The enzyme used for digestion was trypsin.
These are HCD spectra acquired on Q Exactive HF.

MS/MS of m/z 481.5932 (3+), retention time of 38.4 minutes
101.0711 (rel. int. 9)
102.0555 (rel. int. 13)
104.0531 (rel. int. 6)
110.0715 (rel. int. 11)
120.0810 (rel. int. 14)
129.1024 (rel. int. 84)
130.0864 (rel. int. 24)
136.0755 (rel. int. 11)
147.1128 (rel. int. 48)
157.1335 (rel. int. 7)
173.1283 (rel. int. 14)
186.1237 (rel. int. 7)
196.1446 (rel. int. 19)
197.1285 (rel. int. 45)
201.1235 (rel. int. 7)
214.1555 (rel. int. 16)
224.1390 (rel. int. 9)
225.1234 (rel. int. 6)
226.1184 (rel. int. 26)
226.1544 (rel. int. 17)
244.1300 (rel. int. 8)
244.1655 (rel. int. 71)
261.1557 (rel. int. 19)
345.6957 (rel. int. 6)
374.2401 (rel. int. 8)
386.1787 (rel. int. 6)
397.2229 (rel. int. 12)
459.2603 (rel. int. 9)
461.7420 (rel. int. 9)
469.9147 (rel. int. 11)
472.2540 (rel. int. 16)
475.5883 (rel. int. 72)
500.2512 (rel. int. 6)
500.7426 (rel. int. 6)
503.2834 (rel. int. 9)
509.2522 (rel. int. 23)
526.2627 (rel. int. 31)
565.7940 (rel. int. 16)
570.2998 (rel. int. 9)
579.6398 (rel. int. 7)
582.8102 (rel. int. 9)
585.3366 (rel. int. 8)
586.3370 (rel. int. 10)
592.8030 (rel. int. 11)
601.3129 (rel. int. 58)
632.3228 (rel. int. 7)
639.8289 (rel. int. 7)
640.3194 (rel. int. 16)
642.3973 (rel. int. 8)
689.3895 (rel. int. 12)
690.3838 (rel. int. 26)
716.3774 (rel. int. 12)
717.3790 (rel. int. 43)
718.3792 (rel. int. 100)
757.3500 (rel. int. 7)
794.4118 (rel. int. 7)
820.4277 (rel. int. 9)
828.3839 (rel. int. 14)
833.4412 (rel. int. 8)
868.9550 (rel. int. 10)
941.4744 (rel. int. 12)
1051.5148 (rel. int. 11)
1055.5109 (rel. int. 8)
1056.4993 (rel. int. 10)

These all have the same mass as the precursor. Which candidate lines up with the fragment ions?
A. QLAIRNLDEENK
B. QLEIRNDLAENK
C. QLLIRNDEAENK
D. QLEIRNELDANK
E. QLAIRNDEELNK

Candidate E, QLAIRNDEELNK. The number of matched b and y ions is 5 for A, 3 for B, 3 for C, 3 for D and 8 for E.

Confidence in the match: very high, 99%
Explained peaks: y(1) = 147.11; y(2) = 261.16; y(3) = 374.24; y(4) = 503.28; y(5) = 632.32; y(8)^2+ = 509.25; y(9)^2+ = 565.79; y(10)^2+ = 601.31; y(1)-H2O = 129.10; y(1)-NH3 = 130.09; y(2)-NH3 = 244.13; y(8)-H2O^2+ = 500.25; y(8)-NH3^2+ = 500.74; y(10)-NH3^2+ = 592.80; b(2)-H2O = 224.14; b(2)-NH3 = 225.12; b(7)-NH3 = 794.41; b(7)-H2O^2+ = 397.22; b(8)-H2O^2+ = 461.74; b(9)-H2O = 1051.51; b(9)-H2O^2+ = 526.26; b(10)-H2O^2+ = 582.81; b(11)-H2O^2+ = 639.83; b(11)-NH3^2+ = 640.32; a(1) = 101.07; a(2) = 214.16; precursor-H2O^3+ = 475.59; int. RND = 386.18; imm(E) = 102.06